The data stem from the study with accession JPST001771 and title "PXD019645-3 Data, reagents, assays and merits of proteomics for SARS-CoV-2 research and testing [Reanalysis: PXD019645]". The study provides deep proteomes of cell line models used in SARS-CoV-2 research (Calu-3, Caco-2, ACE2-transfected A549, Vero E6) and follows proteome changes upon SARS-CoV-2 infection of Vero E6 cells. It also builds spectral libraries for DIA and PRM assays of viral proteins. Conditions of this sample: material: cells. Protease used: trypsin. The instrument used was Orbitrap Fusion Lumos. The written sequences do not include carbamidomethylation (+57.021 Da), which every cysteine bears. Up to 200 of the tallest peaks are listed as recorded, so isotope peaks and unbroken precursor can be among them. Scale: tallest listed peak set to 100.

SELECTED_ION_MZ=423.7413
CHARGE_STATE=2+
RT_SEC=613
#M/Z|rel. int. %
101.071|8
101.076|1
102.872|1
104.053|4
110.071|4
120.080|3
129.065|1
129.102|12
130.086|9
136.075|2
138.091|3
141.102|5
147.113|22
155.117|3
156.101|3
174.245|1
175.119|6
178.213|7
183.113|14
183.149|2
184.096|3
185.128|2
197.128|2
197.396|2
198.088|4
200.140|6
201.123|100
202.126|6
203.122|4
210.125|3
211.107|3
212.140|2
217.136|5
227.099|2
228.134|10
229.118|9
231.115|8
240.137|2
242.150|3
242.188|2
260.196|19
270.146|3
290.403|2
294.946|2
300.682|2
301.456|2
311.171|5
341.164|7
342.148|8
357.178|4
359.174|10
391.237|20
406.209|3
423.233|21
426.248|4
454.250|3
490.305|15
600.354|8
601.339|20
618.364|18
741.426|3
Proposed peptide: DIQVMLK, likely, 75%; alternatively DLQVMLK, long shot, 20%
The sequence fits with Ile and with Leu.
Precursor neutral mass: 845.468 Da
Annotation for the leading candidate:
  147.113 y1
  260.196 y2
  391.237 y3
  490.305 y4
  618.364 y5
  229.118 b2
  357.178 b3
  129.102 y1-18
  130.086 y1-17
  242.188 y2-18
  601.339 y5-17
  211.107 b2-18
  201.123 a2
  200.140 int(QV-28)
  203.122 int(VM-28)
  228.134 int(QV)
  231.115 int(VM)
  242.150 int(IQ)
  359.174 int(QVM)
  101.071 imm Q
  104.053 imm M
  202.126 a2 isotope